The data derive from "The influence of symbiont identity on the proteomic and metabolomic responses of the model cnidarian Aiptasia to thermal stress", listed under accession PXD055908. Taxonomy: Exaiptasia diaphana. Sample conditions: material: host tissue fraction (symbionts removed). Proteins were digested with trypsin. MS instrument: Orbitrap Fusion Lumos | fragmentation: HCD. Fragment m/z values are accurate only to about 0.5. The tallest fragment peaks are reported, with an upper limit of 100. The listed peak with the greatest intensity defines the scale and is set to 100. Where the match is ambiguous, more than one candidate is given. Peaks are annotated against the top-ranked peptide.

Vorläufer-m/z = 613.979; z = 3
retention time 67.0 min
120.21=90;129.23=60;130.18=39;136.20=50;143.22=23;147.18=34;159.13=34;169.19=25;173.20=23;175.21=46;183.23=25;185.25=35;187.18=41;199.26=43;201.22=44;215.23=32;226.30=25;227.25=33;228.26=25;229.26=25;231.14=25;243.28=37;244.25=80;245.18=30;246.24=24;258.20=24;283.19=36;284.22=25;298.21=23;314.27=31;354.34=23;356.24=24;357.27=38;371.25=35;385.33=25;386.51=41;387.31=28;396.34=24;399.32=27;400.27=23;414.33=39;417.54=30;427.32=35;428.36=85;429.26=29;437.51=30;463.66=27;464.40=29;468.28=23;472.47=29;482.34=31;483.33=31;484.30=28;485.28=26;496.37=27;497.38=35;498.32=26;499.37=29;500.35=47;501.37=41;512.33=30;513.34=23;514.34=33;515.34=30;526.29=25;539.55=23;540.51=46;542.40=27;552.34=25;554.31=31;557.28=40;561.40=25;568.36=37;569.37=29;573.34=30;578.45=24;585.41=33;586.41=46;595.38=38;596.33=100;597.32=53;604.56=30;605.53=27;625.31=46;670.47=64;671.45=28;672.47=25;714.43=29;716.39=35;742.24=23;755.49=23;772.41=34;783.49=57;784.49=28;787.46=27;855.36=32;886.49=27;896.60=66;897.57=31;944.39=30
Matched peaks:
428.36,y4
244.25,y2
896.60,y8
670.47,y6
783.49,y7
136.20,Imm-Y
625.31,b6
557.28,y5
357.27,y3
283.19,a2
147.18,y1
897.57,y8+i
554.31,b5
437.51,b8^2
944.39,b9
429.26,y4+i
784.49,y7+i
671.45,y6+i
463.66,b9-18^2
Interpretation: M(+15.99)YGDAAM(+15.99)TALILEALPK - very high
Molecular formula: C81H134N18O26S2
Monoisotopic mass: 1838.9158 Da
Intensity explained: 24%
Cleavages seen: 11 of 16
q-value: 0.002
Protein: Band 7 domain-containing protein (A0A913WYE1)
Order taken from the database: M1-A5, M7-T8